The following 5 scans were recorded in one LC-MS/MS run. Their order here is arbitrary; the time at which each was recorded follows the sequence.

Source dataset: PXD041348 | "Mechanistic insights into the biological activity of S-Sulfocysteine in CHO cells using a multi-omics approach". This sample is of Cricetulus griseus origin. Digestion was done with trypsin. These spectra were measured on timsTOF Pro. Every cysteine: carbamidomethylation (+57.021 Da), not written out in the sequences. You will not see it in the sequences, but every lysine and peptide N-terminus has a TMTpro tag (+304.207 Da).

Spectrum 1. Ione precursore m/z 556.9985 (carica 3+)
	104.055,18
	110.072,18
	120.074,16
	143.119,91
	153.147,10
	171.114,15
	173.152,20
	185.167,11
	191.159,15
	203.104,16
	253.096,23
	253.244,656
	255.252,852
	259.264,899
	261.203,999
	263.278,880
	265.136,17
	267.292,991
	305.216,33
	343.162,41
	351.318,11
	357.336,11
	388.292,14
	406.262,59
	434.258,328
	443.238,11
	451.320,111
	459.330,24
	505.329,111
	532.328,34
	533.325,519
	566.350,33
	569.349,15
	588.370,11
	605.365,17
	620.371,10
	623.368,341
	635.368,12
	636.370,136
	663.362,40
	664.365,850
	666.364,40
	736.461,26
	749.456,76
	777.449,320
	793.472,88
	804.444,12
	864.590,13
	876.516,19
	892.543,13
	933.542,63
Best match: EVMIVGIGDK
Match probability: 0.99
Alternative assignments: none
Marked peaks: 451.320 = y1+; 566.350 = y2+; 623.368 = y3+; 736.461 = y4+; 793.472 = y5+; 892.543 = y6+; 434.258 = b1+; 533.325 = b2+; 664.365 = b3+; 777.449 = b4+; 876.516 = b5+; 933.542 = b6+; 605.365 = y3-H2O+; 406.262 = a1+; 505.329 = a2+; 636.370 = a3+; 749.456 = a4+; 343.162 = int. GIGD; 104.055 = M immonium; 305.216 = intact tag
RT: 119.4 min

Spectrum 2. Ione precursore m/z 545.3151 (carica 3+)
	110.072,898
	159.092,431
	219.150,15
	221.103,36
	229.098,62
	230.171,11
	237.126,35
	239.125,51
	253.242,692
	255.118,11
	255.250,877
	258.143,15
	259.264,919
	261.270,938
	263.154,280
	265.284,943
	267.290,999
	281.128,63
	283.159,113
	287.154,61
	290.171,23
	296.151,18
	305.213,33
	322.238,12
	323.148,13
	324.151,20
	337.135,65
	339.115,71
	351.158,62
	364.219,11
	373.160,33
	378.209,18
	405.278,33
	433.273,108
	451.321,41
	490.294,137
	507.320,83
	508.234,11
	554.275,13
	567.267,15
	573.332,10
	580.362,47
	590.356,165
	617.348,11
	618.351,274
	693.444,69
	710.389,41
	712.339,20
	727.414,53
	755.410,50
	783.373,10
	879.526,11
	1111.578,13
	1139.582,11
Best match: QGQHWLEK
Match probability: 0.99
Alternative assignments: none
Marked peaks: 451.321 = y1+; 580.362 = y2+; 693.444 = y3+; 879.526 = y4+; 433.273 = b1+; 490.294 = b2+; 618.351 = b3+; 755.410 = b4+; 378.209 = b4++; 405.278 = a1+; 590.356 = a3+; 727.414 = a4+; 323.148 = int. GQH; 110.072 = H immonium; 159.092 = W immonium; 305.213 = intact tag
RT: 72.6 min

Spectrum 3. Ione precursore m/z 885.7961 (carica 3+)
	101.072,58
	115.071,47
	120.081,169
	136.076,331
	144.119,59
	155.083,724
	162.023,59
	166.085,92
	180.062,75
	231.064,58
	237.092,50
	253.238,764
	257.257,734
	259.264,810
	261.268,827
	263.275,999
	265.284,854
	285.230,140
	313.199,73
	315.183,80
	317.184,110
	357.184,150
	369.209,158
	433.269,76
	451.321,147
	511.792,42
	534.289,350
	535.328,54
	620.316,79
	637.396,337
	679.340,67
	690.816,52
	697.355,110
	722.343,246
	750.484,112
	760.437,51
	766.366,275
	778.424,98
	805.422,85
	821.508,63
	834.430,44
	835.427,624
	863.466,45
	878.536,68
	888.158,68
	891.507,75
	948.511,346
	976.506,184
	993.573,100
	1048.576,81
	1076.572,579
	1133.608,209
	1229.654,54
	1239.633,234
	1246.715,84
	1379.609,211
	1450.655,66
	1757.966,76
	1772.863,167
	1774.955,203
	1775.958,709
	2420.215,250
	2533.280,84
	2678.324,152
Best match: NMESPLCNEALVDQLWK
Match probability: 0.99
Alternative assignments: none
Marked peaks: 451.321 = y1+; 637.396 = y2+; 750.484 = y3+; 878.536 = y4+; 993.573 = y5+; 760.437 = y10++; 679.340 = b3+; 766.366 = b4+; 976.506 = b6+; 1379.609 = b9+; 1450.655 = b10+; 1774.955 = y12-H2O+; 1775.958 = y12-NH3+; 948.511 = a6+; 101.072 = Q immonium
RT: 155.8 min

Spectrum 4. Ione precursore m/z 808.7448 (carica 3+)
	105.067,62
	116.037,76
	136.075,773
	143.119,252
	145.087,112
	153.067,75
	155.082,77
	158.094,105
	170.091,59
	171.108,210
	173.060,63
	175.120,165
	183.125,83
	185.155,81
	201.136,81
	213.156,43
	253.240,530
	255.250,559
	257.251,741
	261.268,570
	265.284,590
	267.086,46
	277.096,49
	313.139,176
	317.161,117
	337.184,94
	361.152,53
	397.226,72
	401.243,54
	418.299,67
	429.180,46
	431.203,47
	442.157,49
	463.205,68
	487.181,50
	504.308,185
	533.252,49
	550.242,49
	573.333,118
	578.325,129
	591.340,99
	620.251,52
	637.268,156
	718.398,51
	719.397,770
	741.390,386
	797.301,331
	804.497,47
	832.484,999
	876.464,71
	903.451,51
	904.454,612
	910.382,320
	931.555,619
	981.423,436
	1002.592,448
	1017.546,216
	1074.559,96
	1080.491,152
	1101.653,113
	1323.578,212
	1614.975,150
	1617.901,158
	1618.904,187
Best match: AQSQLVAVGDAVALCSSGACR
Match probability: 0.99
Alternative assignments: none
Marked peaks: 175.120 = y1+; 463.205 = y4+; 550.242 = y5+; 637.268 = y6+; 797.301 = y7+; 910.382 = y8+; 981.423 = y9+; 1080.491 = y10+; 1323.578 = y13+; 504.308 = b2+; 591.340 = b3+; 719.397 = b4+; 832.484 = b5+; 931.555 = b6+; 1002.592 = b7+; 1101.653 = b8+; 158.094 = y1-NH3+; 620.251 = y6-NH3+; 573.333 = b3-H2O+; 361.152 = int. LCS
RT: 118.3 min

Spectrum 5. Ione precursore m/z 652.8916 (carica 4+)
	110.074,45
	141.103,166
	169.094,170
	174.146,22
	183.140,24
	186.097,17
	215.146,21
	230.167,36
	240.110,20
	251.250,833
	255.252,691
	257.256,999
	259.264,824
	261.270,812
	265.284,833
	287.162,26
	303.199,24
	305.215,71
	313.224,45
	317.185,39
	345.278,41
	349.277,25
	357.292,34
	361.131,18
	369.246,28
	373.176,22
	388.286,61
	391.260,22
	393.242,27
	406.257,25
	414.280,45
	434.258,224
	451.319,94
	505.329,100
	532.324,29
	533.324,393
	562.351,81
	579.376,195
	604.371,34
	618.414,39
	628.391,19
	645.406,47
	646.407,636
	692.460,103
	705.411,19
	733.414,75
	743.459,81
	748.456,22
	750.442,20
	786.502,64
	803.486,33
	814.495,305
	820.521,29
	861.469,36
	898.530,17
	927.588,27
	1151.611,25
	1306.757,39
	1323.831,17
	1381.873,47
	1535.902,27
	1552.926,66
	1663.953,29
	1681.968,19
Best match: EVLPALEGNKEQIQK
Match probability: 0.99
Alternative assignments: none
Marked peaks: 451.319 = y1+; 579.376 = y2+; 692.460 = y3+; 820.521 = y4+; 1381.873 = y6+; 748.456 = y7++; 1552.926 = y8+; 1681.968 = y9+; 434.258 = b1+; 533.324 = b2+; 646.407 = b3+; 743.459 = b4+; 814.495 = b5+; 927.588 = b6+; 562.351 = y2-NH3+; 803.486 = y4-NH3+; 1535.902 = y8-NH3+; 1663.953 = y9-H2O+; 628.391 = b3-H2O+; 406.257 = a1+; 505.329 = a2+; 618.414 = a3+; 786.502 = a5+; 604.371 = int. GNK; 733.414 = int. EGNK; 305.215 = intact tag
RT: 108.5 min